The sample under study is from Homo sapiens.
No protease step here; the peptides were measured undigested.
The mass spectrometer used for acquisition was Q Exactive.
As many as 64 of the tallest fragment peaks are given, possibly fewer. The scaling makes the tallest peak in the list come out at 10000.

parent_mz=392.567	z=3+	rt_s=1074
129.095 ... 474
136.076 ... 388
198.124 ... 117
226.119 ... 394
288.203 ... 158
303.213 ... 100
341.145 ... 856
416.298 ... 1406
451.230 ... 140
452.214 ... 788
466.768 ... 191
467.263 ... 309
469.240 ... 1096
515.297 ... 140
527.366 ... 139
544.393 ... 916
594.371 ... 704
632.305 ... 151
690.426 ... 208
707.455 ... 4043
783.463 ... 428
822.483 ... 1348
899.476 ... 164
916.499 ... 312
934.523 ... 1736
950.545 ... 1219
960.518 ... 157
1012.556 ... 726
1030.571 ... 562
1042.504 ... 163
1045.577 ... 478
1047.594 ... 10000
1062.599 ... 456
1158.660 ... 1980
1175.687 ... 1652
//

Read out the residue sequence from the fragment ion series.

Since the precursor at m/z 392.567 has charge 3+, its neutral mass is 1174.679 Da.

Stepping through the y ions from the C-terminus, beginning from water plus a proton (19.018):
y2 288.203: +269.185 = possibly L/I + R
y3 416.298: +128.095 = K
y4 544.393: +128.095 = K
y5 707.455: +163.062 = Y
y6 822.483: +115.028 = D
y7 950.545: +128.062 = Q
y8 1047.594: +97.049 = P
Intact peptide (MH+) less the final y ion: 128.09 = K

b ions, from the N-terminus, starting at a proton (1.007):
b(n) 469.240: +468.233 = an unresolved gap
b(n) 632.305: +163.065 = Y

Putting the steps together: KPQDYKK[269.185]. This is not a full sequence.

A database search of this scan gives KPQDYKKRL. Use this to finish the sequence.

- RL: calculated 269.185, observed 269.185
The peptide's calculated mass is 1174.682 Da.

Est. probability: 99%
Peak labels: 136.076 -> Y immonium | 226.119 -> b4-H2O^2+ | 288.203 -> y2 | 341.145 -> int. PQD | 416.298 -> y3 | 451.230 -> b4-H2O | 452.214 -> b4-NH3 | 466.768 -> y7-H2O^2+ | 467.263 -> y7-NH3^2+ | 469.240 -> b4 | 515.297 -> y8-H2O^2+ | 527.366 -> y4-NH3 | 544.393 -> y4 | 632.305 -> b5 | 690.426 -> y5-NH3 | 707.455 -> y5 | 822.483 -> y6 | 950.545 -> y7 | 1030.571 -> y8-NH3 | 1047.594 -> y8 | 1175.687 -> prec